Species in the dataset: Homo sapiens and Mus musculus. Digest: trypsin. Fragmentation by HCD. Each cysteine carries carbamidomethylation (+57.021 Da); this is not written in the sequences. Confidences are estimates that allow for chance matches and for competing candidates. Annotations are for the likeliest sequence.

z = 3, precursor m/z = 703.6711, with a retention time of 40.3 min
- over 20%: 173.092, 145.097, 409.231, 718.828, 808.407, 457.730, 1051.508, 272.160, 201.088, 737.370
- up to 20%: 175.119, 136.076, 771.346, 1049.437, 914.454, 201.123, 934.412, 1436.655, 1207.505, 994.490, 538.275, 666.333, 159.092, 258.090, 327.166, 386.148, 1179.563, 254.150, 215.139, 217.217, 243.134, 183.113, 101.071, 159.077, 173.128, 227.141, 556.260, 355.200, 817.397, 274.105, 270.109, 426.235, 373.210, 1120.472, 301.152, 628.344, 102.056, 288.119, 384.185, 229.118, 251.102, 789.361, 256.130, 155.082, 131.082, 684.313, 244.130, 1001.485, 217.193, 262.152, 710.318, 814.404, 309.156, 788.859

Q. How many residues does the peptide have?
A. Residue count: 20.

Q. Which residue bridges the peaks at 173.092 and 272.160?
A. A residue mass of 99.068, that of valine (V), matches the observed gap of 99.068.

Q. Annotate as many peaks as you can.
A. y1+ +R 175.119; y3+ +PH 409.231; y4+ +E 538.275; y5+ +Q 666.333; y6+ +A 737.370; y7+ +A 808.407; y8+ +W 994.490; y9+ +G 1051.508; y10+ +Q 1179.563; y12+ +PC 1436.655; y12++ 718.828; b2+ +TA 173.092; b3+ +V 272.160; b4+ +T 373.210; y12-NH3++ 710.318; y14-H2O++ 788.859; b2-H2O+ 155.082; b3-H2O+ 254.150; b4-H2O+ 355.200; b5-H2O+ 426.235; a2+ 145.097; GT-CO internal 131.082; GT internal 159.077; VT-CO internal 173.128; VT-H2O internal 183.113; VT internal 201.123; TAA internal 244.130; GTP internal 256.130; PC internal 258.090; TAAG internal 301.152; AGTP internal 327.166; PCQ internal 386.148; imm. Q 101.071; imm. E 102.056; imm. W 159.092; y14-H2O++ isotope 789.361

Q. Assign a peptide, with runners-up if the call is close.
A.
* TAVTAAGTPCQGWAAQEPHR - 0.99

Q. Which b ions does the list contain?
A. b2, b3 and b4.

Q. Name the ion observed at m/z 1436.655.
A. m/z 1436.655 corresponds to y12+, i.e. the last 12 residues (PCQGWAAQEPHR), charge 1+.

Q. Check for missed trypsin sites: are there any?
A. It has none.

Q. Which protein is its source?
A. Plasminogen (Plg, P20918, Mus musculus), residues 493 to 512.